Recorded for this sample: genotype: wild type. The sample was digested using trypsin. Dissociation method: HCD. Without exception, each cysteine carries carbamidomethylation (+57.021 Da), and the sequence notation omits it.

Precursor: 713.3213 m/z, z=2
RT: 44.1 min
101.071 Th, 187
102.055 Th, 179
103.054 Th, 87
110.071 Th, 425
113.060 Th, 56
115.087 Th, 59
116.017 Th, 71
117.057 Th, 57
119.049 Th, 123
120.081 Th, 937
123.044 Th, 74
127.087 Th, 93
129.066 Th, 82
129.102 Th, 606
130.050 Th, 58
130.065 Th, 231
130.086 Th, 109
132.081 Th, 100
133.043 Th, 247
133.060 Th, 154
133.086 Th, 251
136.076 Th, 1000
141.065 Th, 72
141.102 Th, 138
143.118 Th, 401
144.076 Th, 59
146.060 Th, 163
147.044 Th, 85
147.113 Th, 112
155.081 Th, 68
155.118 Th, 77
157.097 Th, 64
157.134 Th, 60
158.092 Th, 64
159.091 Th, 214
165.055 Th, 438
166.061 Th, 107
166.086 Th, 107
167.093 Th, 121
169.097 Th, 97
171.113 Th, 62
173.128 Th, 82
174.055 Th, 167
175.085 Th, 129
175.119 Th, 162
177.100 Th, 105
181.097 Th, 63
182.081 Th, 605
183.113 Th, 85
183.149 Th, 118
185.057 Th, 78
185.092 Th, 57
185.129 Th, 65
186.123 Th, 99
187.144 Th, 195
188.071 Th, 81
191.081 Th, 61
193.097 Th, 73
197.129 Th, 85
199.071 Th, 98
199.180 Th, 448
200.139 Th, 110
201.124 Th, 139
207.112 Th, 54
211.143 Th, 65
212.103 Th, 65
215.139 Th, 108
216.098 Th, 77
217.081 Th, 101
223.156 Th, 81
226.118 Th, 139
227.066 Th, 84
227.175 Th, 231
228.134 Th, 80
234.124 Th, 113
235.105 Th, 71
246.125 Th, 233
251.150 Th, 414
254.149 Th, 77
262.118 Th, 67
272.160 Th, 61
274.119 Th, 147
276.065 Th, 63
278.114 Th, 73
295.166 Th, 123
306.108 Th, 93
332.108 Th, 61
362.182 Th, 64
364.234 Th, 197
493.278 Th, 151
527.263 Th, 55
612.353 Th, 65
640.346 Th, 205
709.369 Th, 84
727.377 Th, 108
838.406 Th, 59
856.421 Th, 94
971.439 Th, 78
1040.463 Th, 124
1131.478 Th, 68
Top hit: IHLEFSEDCLY
Confidence: very strong, 99%
Modifications: only the fixed ones
Molecular formula: C64H92N14O21S
Calculated monoisotopic mass: 1424.6282 Da
Matched intensity: 35%
Backbone bonds with an ion: 9 of 10
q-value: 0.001
Order not shown by the fragments: I1-H2
Ion assignments: y1 182.08 | y2 295.17 | b2 251.15 | b3 364.23 | b4 493.28 | b5 640.35 | b6 727.38 | b7 856.42 | b8 971.44 | b9 1131.48 | b6-H2O 709.37 | b7-H2O 838.41 | a2 223.16 | a5 612.35 | int(SED) 332.11 | int(HLEF) 527.26 | Imm-E 102.06 | Imm-H 110.07 | Imm-F 120.08 | Imm-C(cam) 133.04 | Imm-Y 136.08